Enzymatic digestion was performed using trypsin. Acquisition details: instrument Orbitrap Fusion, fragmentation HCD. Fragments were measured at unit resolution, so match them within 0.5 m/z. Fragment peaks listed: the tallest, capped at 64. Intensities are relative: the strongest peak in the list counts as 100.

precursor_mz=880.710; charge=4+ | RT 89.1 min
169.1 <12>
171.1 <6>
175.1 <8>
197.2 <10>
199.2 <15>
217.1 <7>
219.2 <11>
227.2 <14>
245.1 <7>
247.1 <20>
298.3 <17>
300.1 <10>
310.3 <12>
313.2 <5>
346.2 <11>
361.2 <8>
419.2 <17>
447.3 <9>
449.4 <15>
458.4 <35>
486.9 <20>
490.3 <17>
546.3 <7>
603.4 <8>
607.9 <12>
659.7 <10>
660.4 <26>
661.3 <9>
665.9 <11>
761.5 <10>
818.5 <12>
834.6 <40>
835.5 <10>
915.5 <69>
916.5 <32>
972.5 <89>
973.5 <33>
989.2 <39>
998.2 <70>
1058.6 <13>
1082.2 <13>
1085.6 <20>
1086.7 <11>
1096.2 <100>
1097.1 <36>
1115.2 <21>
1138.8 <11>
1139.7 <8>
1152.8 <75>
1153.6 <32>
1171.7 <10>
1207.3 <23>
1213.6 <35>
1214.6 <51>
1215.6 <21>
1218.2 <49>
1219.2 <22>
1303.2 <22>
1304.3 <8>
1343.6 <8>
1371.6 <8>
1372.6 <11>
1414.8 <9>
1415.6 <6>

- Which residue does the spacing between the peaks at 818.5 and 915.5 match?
  For a gap of 97.0, the match is proline (P), with residue mass 97.1.

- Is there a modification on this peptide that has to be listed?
  No, none.

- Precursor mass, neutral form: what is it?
  3518.811 Da, from (m/z − 1.00728) × 4.

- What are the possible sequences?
  VFIEHNDNFRLPANPETPVIMIGPGTGIAPFR
Probability correct: 0.99
Could also be: n/a

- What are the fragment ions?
  y1+ = 175.1; a2+ = 219.2; b4++ = 245.1; b2+ = 247.1; y3+ = 419.2; y9++ = 458.4; y10++ = 486.9; y4+ = 490.3; y5+ = 603.4; y6+ = 660.4; y6+ M+1 = 661.3; y7+ = 761.5; y8+ = 818.5; b14++ = 834.6; y9+ = 915.5; y9+ M+1 = 916.5; y10+ = 972.5; y10+ M+1 = 973.5; b17-H2O++ = 989.2; b17++ = 998.2; y11+ = 1085.6; y11+ M+1 = 1086.7; b19++ = 1096.2; b20++ = 1152.8; b21++ = 1218.2; b23++ = 1303.2

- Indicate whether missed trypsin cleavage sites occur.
  Number missed: 1, directly after R10.

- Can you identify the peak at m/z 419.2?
  m/z 419.2 is labelled y3+, which refers to the last 3 residues (PFR), charge 1+.

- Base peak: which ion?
  The identity of the m/z 1096.2 peak is b19++: the first 19 residues (VFIEHNDNFRLPANPETPV), charge 2+.